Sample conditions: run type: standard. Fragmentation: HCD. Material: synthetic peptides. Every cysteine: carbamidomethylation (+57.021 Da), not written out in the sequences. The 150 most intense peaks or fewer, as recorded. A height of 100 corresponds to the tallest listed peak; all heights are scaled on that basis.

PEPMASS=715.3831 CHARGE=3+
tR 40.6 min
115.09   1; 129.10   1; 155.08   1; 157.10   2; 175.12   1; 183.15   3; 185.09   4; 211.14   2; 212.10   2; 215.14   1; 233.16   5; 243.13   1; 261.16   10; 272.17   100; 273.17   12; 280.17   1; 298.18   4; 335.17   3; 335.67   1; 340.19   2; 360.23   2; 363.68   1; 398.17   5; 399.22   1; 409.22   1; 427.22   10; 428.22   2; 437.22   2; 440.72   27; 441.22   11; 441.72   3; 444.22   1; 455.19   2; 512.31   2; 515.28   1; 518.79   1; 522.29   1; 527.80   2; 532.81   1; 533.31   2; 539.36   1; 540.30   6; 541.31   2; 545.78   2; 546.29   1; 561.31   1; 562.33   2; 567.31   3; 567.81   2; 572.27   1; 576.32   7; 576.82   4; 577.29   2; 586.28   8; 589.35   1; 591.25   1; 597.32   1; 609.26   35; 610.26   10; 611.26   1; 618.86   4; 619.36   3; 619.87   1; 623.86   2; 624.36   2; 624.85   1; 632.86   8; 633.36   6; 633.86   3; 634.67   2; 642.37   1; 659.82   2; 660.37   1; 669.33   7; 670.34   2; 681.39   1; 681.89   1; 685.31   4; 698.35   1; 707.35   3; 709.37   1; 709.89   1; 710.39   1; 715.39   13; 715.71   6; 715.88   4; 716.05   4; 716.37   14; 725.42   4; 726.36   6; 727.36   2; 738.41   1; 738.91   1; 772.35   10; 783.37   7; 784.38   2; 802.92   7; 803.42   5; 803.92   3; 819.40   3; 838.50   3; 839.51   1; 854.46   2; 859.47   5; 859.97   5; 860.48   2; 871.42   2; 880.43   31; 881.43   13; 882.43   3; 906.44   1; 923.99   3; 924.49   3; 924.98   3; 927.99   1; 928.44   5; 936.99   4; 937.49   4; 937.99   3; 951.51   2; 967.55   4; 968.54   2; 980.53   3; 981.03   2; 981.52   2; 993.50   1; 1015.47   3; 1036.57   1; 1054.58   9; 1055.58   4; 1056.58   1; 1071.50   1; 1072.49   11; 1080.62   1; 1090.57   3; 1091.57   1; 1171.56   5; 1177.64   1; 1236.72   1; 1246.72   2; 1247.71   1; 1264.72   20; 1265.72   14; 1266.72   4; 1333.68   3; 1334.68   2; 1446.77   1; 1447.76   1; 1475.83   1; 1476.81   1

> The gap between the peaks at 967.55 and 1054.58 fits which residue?
Subtraction gives 87.03, which matches the residue mass of serine (S) (87.03).

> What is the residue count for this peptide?
Its length is 22 residues.

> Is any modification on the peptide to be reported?
No, there is none to report.

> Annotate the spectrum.
175.12: y_1+ +R
272.17: y_2+ +P
444.22: y_4+ +GD
572.27: y_6+ +GA
669.33: y_7+ +P
335.17: y_7++
363.68: y_8++ +G
783.37: y_9+ +G
880.43: y_10+ +P
440.72: y_10++
993.50: y_11+ +L
1090.57: y_12+ +P
545.78: y_12++
802.92: y_17++
859.47: y_18++ +L
923.99: y_19++ +E
980.53: y_20++ +L
185.09: b_2+ +SP
298.18: b_3+ +L
427.22: b_4+ +E
540.30: b_5+ +L
597.32: b_6+ +G
854.46: b_8+ +EK
967.55: b_9+ +L
1054.58: b_10+ +S
527.80: b_10++
576.32: b_11++ +P
1264.72: b_12+ +L
632.86: b_12++
681.39: b_13++ +P
709.89: b_14++ +G
738.41: b_15++ +G
936.99: b_20++
280.17: b_3-H2O+
1036.57: b_10-H2O+
567.31: b_11-H2O++
1246.72: b_12-H2O+
623.86: b_12-H2O++
927.99: b_20-H2O++
157.10: a_2+
399.22: a_4+
512.31: a_5+
1236.72: a_12+
709.37: parent-H2O+++
715.39: parent+++
155.08: internal PG
183.15: internal PL-CO
211.14: internal PL
212.10: internal PGG
215.14: internal LE-CO
243.13: internal LE
340.19: internal PLE
398.17: internal PGAGD
273.17: y_2+ isotope
335.67: y_7++ isotope
441.22: y_10++ isotope
441.72: y_10++ 2nd isotope
541.31: b_5+ isotope
546.29: y_12++ isotope
567.81: b_11-H2O++ isotope
576.82: b_11++ isotope
624.36: b_12-H2O++ isotope
633.36: b_12++ isotope
633.86: b_12++ 2nd isotope
670.34: y_7+ isotope
681.89: b_13++ isotope
710.39: b_14++ isotope
715.71: parent+++ isotope
716.05: parent+++ 2nd isotope
738.91: b_15++ isotope
784.38: y_9+ isotope
803.42: y_17++ isotope
803.92: y_17++ 2nd isotope
859.97: y_18++ isotope
881.43: y_10+ isotope
882.43: y_10+ 2nd isotope
924.49: y_19++ isotope
937.49: b_20++ isotope
937.99: b_20++ 2nd isotope
968.54: b_9+ isotope
981.03: y_20++ isotope
1055.58: b_10+ isotope
1056.58: b_10+ 2nd isotope
1091.57: y_12+ isotope
1265.72: b_12+ isotope
1266.72: b_12+ 2nd isotope

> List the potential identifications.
{"SPLELGEKLSPLPGGPGAGDPR": 0.99}